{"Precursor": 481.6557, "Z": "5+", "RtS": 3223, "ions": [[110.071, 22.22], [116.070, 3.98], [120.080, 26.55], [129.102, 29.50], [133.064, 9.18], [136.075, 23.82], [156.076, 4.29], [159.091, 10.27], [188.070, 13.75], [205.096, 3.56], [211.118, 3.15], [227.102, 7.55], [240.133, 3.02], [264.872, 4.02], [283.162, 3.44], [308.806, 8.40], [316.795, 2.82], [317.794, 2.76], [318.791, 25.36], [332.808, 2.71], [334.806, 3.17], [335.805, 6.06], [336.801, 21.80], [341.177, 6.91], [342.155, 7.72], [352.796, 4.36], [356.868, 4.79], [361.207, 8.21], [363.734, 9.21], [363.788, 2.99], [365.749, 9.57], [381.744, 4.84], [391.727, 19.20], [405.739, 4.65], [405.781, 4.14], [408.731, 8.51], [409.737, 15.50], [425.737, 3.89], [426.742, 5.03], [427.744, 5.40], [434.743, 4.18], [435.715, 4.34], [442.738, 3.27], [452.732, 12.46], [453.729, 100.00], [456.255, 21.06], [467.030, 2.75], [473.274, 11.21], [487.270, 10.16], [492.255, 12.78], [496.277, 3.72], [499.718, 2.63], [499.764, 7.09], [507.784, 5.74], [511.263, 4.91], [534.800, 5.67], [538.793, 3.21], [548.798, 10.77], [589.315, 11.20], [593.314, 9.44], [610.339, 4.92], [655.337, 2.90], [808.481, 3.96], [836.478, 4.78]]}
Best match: ARLDHKFDLMYAKRAFVHW
P(correct): 0.99
Formula: C113H166N32O25S
Bonds covered: 10 of 18
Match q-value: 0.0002
Stretches of unproven order: A1-D4, A12-V17
Ion assignments: y1 at 205.096, y2 at 342.155, y8^2 at 507.784, y9^2 at 589.315, b4 at 456.255, b5 at 593.314, b6^2 at 361.207, b7^2 at 434.743, b8^2 at 492.255, b9^2 at 548.798, b2-17 at 211.118, b7-18^2 at 425.737, immonium H at 110.071, immonium F at 120.080, immonium Y at 136.075, immonium W at 159.091

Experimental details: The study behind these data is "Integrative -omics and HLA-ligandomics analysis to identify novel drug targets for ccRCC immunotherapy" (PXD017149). Derived from Homo sapiens. Recorded for this sample: material: tumor tissue; clinical group: clear cell renal cell carcinoma; extract: HLA class II peptides (Tü39 and L243 immunoprecipitation). The peptides were analyzed without enzymatic digestion. The peptide ions were fragmented by HCD; the mass spectrometer was LTQ Orbitrap.